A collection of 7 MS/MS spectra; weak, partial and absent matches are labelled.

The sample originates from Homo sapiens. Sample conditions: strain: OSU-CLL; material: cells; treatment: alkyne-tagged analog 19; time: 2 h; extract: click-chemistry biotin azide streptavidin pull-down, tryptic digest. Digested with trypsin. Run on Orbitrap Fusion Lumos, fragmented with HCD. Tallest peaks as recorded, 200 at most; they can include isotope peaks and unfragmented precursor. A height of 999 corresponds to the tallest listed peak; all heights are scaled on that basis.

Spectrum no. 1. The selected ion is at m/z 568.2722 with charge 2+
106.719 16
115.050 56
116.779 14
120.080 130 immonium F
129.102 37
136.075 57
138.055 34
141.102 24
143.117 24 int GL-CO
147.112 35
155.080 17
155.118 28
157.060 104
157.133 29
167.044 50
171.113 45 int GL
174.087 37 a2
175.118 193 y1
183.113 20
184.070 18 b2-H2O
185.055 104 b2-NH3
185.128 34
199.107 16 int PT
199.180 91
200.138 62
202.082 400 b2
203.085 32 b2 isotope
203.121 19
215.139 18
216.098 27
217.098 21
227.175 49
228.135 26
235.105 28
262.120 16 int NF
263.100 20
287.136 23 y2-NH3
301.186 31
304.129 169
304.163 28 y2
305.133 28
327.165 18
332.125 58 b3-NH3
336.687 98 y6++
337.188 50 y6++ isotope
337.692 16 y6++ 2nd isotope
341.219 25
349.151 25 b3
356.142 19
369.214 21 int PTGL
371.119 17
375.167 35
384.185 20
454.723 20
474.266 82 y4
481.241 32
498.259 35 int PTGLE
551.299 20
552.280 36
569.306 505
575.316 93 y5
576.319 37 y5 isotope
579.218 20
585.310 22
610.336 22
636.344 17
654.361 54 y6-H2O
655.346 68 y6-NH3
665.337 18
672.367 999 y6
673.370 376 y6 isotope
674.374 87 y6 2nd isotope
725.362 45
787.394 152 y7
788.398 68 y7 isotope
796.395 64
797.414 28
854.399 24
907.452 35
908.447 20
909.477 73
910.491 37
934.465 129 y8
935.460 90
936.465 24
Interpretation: SNFDPTGLER [0.99]
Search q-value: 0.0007 | Residues whose order the peaks leave open: S1-N2, G7-L8

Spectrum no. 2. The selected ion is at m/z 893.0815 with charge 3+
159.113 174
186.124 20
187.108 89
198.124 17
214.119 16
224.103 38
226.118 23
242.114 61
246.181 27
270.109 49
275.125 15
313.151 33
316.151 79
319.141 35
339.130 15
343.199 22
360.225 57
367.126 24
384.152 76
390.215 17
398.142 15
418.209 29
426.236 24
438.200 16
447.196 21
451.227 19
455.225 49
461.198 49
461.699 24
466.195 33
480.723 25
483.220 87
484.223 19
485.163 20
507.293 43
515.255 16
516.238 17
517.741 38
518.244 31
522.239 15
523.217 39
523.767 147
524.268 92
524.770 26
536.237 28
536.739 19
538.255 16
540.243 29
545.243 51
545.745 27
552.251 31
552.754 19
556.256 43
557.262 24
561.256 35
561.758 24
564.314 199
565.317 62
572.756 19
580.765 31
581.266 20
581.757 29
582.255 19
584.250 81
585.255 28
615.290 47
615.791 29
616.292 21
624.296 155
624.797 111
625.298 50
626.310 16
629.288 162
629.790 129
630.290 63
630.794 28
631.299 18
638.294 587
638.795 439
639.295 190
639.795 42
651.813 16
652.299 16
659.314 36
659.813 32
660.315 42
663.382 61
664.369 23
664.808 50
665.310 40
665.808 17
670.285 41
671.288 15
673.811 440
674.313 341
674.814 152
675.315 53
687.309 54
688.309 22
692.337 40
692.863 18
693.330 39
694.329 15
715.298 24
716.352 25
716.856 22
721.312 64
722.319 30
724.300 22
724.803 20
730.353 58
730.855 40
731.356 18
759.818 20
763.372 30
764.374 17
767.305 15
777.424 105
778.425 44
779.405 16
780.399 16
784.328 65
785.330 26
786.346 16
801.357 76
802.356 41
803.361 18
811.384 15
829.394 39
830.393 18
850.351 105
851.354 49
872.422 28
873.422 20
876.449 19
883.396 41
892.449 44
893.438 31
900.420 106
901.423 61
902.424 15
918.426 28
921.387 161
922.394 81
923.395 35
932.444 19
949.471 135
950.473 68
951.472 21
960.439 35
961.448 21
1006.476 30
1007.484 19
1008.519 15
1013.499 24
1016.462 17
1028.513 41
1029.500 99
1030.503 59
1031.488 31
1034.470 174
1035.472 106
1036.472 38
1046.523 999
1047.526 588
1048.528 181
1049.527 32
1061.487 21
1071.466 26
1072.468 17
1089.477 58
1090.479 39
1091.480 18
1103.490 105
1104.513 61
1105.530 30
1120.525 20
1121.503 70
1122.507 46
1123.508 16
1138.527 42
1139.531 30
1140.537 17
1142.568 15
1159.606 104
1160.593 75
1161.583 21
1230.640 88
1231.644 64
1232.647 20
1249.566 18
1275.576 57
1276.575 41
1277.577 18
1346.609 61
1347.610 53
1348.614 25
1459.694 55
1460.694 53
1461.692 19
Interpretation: unassigned

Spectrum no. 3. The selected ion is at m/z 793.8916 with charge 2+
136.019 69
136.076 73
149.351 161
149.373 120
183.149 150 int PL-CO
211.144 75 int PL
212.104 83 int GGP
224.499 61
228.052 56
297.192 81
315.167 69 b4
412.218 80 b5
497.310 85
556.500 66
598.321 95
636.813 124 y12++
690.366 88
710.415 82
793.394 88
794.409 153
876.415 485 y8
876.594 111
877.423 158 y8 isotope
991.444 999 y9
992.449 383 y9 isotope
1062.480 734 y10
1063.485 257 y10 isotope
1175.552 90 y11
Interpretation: LSGGPLAN(+0.98)GENSNLSR [0.90]
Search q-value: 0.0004 | Residues whose order the peaks leave open: L1-G4, G9-R16

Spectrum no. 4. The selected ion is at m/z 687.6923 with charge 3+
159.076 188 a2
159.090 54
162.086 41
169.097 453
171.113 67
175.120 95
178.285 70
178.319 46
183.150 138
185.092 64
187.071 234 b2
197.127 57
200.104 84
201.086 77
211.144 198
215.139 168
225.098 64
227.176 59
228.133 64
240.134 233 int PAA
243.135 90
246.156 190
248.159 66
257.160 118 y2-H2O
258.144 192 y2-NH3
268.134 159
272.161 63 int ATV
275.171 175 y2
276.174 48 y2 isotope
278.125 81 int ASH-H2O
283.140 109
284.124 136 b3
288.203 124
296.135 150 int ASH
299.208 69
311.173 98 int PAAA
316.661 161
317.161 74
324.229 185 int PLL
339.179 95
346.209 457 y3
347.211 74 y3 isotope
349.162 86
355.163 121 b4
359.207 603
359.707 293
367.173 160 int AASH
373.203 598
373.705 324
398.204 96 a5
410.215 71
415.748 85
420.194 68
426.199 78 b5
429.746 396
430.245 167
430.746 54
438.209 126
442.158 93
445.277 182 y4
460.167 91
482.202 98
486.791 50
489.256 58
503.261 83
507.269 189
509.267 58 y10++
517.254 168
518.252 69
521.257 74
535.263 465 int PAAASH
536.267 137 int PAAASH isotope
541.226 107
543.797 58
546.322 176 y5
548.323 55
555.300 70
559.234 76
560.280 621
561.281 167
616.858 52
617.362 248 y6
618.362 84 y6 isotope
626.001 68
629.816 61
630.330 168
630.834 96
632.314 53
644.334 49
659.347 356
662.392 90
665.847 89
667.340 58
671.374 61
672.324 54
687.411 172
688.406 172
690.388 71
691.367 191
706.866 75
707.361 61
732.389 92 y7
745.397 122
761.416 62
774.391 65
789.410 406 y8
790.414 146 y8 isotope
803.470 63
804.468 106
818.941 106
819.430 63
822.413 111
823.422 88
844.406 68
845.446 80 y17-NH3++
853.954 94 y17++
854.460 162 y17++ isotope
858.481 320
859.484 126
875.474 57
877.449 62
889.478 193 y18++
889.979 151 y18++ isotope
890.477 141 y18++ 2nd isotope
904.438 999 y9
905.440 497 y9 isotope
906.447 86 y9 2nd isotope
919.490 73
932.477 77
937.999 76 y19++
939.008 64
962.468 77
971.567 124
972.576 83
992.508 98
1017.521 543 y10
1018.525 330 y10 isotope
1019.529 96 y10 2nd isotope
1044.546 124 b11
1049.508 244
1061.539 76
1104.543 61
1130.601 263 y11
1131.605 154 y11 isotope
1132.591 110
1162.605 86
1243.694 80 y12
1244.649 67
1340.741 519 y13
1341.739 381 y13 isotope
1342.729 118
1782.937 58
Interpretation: ADPAAASHPLLLN(+0.98)GDATVAQK [0.99]
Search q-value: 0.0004 | Residues whose order the peaks leave open: A1-D2, A6-H8, Q20-K21

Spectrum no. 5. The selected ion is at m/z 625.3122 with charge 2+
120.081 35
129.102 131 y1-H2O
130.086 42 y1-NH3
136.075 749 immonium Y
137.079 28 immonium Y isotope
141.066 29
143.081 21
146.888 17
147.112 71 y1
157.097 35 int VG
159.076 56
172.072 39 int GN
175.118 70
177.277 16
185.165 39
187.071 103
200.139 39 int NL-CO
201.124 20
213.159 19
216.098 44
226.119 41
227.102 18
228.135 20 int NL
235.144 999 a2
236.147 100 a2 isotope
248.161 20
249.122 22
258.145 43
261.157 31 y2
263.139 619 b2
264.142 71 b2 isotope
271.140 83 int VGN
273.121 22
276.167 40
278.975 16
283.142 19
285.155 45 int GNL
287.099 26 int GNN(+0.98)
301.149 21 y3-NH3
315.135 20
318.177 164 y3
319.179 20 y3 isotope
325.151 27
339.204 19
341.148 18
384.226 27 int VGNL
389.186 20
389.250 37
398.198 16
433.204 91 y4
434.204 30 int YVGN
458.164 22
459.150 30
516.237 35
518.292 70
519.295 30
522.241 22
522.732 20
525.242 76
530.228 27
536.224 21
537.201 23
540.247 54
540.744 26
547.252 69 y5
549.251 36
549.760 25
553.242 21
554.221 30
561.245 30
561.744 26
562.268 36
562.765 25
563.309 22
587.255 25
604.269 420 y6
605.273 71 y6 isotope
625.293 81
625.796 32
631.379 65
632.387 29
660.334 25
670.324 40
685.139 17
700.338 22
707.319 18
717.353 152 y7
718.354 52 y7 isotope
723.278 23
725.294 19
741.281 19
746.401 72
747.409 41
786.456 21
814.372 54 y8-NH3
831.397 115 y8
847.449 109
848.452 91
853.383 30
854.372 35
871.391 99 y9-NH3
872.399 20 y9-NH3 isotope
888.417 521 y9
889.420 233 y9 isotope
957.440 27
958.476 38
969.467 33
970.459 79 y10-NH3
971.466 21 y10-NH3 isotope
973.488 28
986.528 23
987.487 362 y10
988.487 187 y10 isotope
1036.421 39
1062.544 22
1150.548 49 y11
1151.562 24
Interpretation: VYVGNLGNN(+0.98)GNK [0.99]
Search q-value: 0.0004 | Residues whose order the peaks leave open: none

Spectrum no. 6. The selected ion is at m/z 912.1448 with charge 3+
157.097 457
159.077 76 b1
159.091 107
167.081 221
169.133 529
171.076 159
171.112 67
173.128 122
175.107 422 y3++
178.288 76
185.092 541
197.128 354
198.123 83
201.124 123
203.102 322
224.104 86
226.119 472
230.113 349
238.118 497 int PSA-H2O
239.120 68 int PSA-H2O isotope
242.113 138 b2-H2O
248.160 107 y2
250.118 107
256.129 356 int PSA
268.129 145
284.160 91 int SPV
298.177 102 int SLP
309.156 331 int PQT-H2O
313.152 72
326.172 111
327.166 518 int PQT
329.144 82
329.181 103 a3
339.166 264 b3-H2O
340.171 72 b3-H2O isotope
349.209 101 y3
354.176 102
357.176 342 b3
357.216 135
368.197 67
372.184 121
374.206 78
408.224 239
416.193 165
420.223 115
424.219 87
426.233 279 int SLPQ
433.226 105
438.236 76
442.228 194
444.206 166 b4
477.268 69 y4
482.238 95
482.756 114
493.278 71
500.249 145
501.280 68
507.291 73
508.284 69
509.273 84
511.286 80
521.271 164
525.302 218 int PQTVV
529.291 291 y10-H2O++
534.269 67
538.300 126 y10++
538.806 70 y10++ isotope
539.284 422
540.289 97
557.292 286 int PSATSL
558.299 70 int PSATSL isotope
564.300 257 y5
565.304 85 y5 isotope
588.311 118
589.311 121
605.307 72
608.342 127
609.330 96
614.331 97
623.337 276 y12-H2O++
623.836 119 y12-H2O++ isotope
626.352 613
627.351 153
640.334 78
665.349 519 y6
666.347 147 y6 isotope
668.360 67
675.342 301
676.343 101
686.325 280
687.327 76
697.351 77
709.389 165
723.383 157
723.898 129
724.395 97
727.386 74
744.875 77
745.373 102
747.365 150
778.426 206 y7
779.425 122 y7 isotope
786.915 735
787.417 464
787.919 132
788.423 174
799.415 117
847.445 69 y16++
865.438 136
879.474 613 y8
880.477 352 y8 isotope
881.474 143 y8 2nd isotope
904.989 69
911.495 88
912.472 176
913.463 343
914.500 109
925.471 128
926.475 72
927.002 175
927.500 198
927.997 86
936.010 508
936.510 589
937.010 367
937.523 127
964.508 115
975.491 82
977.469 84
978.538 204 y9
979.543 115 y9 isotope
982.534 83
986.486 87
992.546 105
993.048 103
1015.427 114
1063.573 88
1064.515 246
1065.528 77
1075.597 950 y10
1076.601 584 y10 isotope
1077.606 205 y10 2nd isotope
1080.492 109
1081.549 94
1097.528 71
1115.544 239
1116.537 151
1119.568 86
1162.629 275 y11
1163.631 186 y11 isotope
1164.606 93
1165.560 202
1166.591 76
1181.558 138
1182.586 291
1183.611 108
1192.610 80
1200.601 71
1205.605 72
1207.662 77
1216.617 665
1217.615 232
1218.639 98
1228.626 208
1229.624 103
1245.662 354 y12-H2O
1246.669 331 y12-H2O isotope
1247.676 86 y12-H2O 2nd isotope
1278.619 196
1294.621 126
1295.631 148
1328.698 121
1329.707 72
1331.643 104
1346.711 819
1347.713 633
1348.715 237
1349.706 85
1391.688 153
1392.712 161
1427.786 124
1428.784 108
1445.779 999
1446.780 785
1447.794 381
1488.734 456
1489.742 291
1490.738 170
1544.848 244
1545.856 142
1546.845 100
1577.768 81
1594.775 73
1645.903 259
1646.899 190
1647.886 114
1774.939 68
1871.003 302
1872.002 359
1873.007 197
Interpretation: (+57.02)-TTPSATSLPQTVVMTSPVTLTSQTTK [0.40]

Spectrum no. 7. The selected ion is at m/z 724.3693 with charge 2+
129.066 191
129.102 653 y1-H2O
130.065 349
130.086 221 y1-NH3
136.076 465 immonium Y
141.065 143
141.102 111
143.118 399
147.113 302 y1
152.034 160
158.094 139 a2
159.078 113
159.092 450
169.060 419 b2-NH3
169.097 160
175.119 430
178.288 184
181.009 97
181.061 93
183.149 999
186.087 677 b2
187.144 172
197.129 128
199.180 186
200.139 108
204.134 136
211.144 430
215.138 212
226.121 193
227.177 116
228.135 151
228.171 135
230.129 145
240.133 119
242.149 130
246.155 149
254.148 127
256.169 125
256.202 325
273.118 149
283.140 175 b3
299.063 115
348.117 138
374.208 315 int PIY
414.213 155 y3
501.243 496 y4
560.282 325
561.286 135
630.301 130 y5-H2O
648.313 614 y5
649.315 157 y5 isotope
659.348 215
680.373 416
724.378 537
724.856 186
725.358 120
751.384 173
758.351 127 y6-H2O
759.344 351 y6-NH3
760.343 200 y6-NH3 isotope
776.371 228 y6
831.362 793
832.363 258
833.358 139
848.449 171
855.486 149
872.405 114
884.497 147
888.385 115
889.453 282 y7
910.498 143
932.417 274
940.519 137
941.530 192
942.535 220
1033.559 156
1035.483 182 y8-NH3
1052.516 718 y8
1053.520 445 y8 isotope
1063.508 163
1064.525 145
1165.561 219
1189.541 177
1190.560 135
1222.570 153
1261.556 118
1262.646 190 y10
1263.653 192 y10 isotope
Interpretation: GQPIYIQFSNH(+15.99)K [0.75]